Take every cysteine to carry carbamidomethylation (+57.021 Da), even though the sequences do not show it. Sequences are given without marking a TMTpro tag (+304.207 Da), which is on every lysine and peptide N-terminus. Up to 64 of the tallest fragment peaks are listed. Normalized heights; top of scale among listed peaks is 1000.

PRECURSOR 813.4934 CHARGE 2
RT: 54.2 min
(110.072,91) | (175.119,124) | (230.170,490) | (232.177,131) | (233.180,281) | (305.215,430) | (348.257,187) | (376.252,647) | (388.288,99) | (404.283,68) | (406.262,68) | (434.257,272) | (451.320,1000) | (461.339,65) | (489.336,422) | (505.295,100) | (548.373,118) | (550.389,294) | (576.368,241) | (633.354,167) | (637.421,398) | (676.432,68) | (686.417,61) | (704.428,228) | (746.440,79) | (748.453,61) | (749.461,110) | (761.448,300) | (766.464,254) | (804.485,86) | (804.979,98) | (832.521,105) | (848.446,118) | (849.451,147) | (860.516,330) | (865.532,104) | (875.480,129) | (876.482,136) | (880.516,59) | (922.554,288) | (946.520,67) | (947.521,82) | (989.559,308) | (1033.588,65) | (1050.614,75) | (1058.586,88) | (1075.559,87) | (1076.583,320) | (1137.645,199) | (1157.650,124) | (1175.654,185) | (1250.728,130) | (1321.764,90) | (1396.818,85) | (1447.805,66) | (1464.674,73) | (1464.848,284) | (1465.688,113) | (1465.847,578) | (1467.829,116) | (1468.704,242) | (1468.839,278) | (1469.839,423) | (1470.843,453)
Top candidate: ALSQGVESVK, 99%
PTMs: only the fixed ones
Formula: C59[13C]14H126N14[15N]4O22
Calculated monoisotopic mass: 1624.9645 Da
Precursor mass error: +4.8 ppm
Cleavages seen: 9 of 9
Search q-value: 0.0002
Protein match: Mitochondrial import inner membrane translocase subunit TIM44 (TIMM44, O43615)
Position in protein: 178-187
Residues the ladder does not order: none
Peak assignments:
451.320	y(1)+
376.252	b(1)+
305.215	intact tag
489.336	b(2)+
637.421	y(3)+
860.516	b(6)+
1076.583	b(8)+
989.559	b(7)+
761.448	b(5)+
550.389	y(2)+
922.554	y(6)+
766.464	y(4)+
576.368	b(3)+
704.428	b(4)+
1137.645	y(8)+
348.257	a(1)+
1175.654	b(9)+
1250.728	y(9)+
1157.650	b(9)-H2O+
548.373	a(3)+
832.521	a(6)+
865.532	y(5)+
804.979	parent-NH3++
1058.586	b(8)-H2O+
804.485	parent-H2O++
1050.614	y(7)+
676.432	a(4)+
461.339	a(2)+
1033.588	y(7)-NH3+
748.453	y(4)-H2O+
686.417	b(4)-H2O+
Probably co-isolated: EAQLEAEVK (2+, m/z 812.97): b(2)+ 505.295, b(3)+ 633.354, b(4)+ 746.440, b(5)+ 875.480, b(6)+ 946.520, b(7)+ 1075.559

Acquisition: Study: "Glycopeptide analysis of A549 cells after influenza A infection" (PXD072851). Conditions of this sample: organism: Homo sapiens; influenza A virus; strain: A549; material: cells; fraction: F14. Protease for the digest: trypsin. Fragmentation type: HCD.